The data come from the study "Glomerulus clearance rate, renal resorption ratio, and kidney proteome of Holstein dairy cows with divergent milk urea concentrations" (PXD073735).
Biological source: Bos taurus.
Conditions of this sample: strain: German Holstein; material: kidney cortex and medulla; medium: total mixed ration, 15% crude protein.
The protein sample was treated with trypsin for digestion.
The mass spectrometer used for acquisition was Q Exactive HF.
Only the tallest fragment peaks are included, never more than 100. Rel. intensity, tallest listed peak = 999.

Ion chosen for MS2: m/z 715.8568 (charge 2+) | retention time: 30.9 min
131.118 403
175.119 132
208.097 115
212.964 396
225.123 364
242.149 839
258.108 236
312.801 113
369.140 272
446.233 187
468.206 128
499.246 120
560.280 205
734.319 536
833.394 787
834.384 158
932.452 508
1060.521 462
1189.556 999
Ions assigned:
* 175.12 = y1
* 225.12 = b2-17
* 242.15 = b2
* 258.11 = internal QE
* 446.23 = y4
* 499.25 = b5
* 560.28 = y5
* 734.32 = y6
* 833.39 = y7
* 932.45 = y8
* 1060.52 = y10
* 1189.56 = y11
Proposed sequence: LQEGAVVC[Propionamide]NSPSR
Assignment confidence: near certain
Also possible: none in contention
Elemental formula: C58H99N19O21S
Bonds covered: 8 of 12
Protein: Plexin-B2 (PLXNB2, G3X755)
Species: Bos taurus
Order taken from the database: L1-Q2, G4-A5, S10-S12